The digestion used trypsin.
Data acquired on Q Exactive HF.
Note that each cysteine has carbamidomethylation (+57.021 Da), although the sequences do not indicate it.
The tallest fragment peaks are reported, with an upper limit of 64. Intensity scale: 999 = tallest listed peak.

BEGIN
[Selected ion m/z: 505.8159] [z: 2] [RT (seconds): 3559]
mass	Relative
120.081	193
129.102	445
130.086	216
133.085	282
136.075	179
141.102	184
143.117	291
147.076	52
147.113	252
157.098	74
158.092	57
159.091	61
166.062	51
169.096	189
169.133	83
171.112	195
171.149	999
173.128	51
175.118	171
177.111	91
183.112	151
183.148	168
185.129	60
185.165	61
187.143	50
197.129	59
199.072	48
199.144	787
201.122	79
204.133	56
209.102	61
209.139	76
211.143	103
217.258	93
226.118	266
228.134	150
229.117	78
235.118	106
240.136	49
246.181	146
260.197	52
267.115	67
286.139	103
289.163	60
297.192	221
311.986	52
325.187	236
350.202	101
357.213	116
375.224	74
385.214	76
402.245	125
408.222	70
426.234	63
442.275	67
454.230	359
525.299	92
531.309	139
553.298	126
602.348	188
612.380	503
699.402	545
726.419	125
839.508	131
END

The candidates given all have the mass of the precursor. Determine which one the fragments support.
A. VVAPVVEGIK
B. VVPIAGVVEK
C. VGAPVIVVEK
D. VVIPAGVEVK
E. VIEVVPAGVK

Option D, VVIPAGVEVK. The b and y ions that match come to 3 for A, 5 for B, 5 for C, 8 for D and 2 for E.

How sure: 0.99
Interpreted peaks:
171.149,a2+
199.144,b2+
699.402,y7+
129.102,y1-H2O+
454.230,int. PAGVE
226.118,int. PAG
147.113,y1+
325.187,int. PAGV
130.086,y1-NH3+
602.348,y6+
228.134,int. AGV
246.181,y2+
531.309,y5+
553.298,int. PAGVEV
357.213,y3-H2O+
286.139,int. GVE
350.202,y7++
375.224,y3+